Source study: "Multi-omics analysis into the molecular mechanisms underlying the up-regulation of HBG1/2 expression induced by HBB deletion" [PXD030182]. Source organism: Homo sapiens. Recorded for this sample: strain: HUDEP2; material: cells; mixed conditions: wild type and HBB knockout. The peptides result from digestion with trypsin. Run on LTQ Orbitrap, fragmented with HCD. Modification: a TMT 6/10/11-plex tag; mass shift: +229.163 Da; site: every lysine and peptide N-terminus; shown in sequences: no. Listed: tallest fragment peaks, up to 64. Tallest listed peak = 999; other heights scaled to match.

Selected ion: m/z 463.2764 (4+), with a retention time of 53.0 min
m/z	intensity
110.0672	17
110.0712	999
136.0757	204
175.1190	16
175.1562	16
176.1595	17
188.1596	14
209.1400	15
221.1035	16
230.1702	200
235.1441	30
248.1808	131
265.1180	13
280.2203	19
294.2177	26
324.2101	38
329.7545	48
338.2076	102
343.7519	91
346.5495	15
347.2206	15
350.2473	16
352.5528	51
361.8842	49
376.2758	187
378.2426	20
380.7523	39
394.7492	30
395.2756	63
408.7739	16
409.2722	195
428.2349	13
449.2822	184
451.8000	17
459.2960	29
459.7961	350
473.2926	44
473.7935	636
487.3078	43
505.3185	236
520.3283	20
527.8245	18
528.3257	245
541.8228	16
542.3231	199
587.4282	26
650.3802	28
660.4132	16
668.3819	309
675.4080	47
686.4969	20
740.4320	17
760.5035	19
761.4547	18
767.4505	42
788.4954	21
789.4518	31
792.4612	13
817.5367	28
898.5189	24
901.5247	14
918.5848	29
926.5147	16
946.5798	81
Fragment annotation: 376.2758 -> y1 +K; 505.3185 -> y2 +E; 668.3819 -> y3 +Y; 767.4505 -> y4 +V; 587.4282 -> b1 +K; 294.2177 -> b1^2+; 686.4969 -> b2 +V; 343.7519 -> b2^2+; 817.5367 -> b3 +M; 409.2722 -> b3^2+; 946.5798 -> b4 +E; 473.7935 -> b4^2+; 542.3231 -> b5^2+ +H; 361.8842 -> b5^3+; 487.3078 -> y2-H2O; 918.5848 -> a4; 110.0712 -> imm(H); 136.0757 -> imm(Y); 230.1702 -> whole tag
Interpretation: KVMEHVYEK
Confidence in the match: very high, 99%
Could also be: -
Elemental formula: C76[13C]12H143N16[15N]3O21S | Calculated monoisotopic mass: 1849.0740 Da | Precursor error: +1.3 ppm | Share of listed intensity explained: 65% | Cleavages seen: 8 of 8 | Organism: Homo sapiens